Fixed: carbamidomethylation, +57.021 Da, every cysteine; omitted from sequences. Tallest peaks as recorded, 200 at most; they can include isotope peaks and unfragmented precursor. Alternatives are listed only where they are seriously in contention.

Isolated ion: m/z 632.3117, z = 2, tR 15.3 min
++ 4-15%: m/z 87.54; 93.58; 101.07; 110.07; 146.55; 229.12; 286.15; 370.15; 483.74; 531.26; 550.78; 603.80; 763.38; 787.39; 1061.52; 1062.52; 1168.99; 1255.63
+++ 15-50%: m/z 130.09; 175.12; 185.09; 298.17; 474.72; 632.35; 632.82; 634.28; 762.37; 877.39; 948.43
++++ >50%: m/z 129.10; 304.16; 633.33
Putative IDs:
* TTLADKSQDER, 99%
Modifications: none
Elemental formula: C50H86N16O22
Theoretical neutral mass: 1262.6103 Da
Precursor error: -1.1 ppm
Bond coverage: 7 of 10
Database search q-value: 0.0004
Protein's organism: Mytilus edulis
Observed mass: 1262.609 Da
Stretches of unproven order: S7-D9
Ion assignments:
  101.07 imm(Q)
  175.12 y1
  185.09 b2-H2O
  286.15 y2-H2O
  298.17 b3-H2O
  304.16 y2
  474.72 y8(2+)
  531.26 y9(2+)
  634.28 y5
  762.37 y6
  763.38 y6 M+1
  877.39 y7
  948.43 y8
  1061.52 y9
  1062.52 y9 M+1

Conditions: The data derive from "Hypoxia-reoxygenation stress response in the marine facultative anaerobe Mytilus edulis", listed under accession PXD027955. Species of origin: Mytilus edulis. The study tests how isolated mitochondria of the blue mussel respond to acute hypoxia-reoxygenation stress (10 min anoxia then 15 min reoxygenation) compared with normoxic controls. Enriched mitochondrial phosphoproteins were analysed by label-free LC-MS/MS in five biological replicates per condition. Sample details: material: digestive gland mitochondria; extract: phosphoprotein enrichment; treatment: normoxic control. Protein cleavage by trypsin. Which instrument? Q Exactive.